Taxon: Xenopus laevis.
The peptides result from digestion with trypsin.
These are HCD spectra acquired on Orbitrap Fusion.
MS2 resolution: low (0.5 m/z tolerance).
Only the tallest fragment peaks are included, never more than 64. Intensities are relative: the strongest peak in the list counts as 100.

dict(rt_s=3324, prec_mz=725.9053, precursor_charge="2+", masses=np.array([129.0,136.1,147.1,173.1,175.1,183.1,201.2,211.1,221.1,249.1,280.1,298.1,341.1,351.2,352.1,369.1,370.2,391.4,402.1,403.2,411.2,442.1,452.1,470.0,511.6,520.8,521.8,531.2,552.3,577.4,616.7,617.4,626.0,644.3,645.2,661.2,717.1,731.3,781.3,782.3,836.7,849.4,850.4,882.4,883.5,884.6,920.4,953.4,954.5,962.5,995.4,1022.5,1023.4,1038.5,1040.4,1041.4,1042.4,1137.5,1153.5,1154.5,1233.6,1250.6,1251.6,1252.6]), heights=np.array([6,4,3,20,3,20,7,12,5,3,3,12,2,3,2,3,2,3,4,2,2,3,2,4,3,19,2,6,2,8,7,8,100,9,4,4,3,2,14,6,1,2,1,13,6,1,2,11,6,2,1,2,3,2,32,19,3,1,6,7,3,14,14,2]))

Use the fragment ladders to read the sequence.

Converting the precursor at m/z 725.9053 (2+) to neutral mass gives 1449.796 Da.

y ladder, read from the C-terminal end, beginning with water plus a proton (19.018):
y1 175.1: +156.1 = R
y3 402.1: +227.0 = a gap consistent with A + R, or K/Q + V, or L/I + N
y4 531.2: +129.1 = E
y5 644.3: +113.1 = L/I
y6 781.3: +137.0 = H
y7 882.4: +101.1 = T
y8 953.4: +71.0 = A
y9 1040.4: +87.0 = S
y10 1153.5: +113.1 = L/I
y11 1250.6: +97.1 = P
From the last y ion to the intact peptide (MH+): 200.2 = a gap consistent with A + E, or C + P, or L/I + S, or T + V

The b ladder begins at 1.007 (a proton) and is read from the N-terminus:
b2 201.2: +200.2 = a gap consistent with A + E, or C + P, or L/I + S, or T + V
b3 298.1: +96.9 = P
b4 411.2: +113.1 = L/I
b(n) 920.4: +509.2 = a gap that this step does not resolve

Combined: <200.2>PLSATHLE<227.0>R. These steps give only the mass of each gap. Read L as L or I.

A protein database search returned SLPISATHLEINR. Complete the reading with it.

200.2: SL, 200.116 by calculation
227.0: IN, 227.127 by calculation
Its calculated mass is 1449.794 Da, and the precursor gives 1449.796.

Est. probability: 99%
Peak assignments: 173.1: a2, 175.1: y1, 183.1: b2-H2O, 201.2: b2, 280.1: b3-H2O, 298.1: b3, 402.1: y3, 411.2: b4, 520.8: y9(2+), 531.2: y4, 577.4: y10(2+), 626.0: y11(2+), 644.3: y5, 645.2: y5 isotope, 781.3: y6, 782.3: y6 isotope, 882.4: y7, 883.5: y7 isotope, 920.4: b9, 953.4: y8, 954.5: y8 isotope, 1022.5: y9-H2O, 1023.4: y9-NH3, 1040.4: y9, 1041.4: y9 isotope, 1153.5: y10, 1233.6: y11-NH3, 1250.6: y11